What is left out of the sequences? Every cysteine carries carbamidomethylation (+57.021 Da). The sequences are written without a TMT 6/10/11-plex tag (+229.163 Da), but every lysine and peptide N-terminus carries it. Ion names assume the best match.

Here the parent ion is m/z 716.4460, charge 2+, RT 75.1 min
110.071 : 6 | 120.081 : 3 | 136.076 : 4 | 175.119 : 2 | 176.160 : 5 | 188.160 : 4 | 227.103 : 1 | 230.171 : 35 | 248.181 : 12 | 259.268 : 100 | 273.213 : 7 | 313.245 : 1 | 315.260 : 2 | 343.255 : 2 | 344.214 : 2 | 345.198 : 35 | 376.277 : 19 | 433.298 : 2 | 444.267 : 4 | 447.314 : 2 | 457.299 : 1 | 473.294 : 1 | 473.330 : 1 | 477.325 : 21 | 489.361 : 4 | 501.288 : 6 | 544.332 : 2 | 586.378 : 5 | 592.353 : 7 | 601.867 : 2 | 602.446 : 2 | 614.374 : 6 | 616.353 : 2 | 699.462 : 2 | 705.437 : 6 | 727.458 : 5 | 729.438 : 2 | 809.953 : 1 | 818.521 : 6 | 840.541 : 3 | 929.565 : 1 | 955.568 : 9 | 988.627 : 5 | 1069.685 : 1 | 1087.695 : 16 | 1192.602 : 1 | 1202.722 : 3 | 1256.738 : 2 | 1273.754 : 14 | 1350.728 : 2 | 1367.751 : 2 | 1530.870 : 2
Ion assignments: y_1 +K 376.277; y_2 +T 477.325; y_3 +D 592.353; y_4 +L 705.437; y_5 +L 818.521; y_7 +GI 988.627; y_8 +V 1087.695; b_1 +N[Deamidated] 345.198; b_2 +V 444.267; b_3 +G 501.288; b_4 +I 614.374; b_5 +L 727.458; b_6 +L 840.541; b_7 +D 955.568; y_4-H2O(2+) 344.214; y_6-H2O(2+) 457.299; y_8-H2O 1069.685; a_3 473.294; a_4 586.378; a_5 699.462; cleaved tag 230.171
Proposed peptide: N[Deamidated]VGILLDTK (very high)
Elemental formula: C59[13C]8H116N12[15N]2O19
Monoisotopic mass: 1430.8750 Da
Cleavages seen: 8 of 8
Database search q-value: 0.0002
Source protein: Pyruvate kinase (pyk, P80885)
Protein positions: 60-68
Organism: Bacillus subtilis
Residues whose order the peaks leave open: none

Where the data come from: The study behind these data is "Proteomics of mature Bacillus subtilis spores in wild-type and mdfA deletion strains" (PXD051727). Organism of origin: Bacillus subtilis PY79. Experimental condition: strain: PY79; material: mature spores; extract: high pH reversed-phase peptide fraction; fraction: 4. Digestion of the proteins employed trypsin. Spectra from Orbitrap Fusion.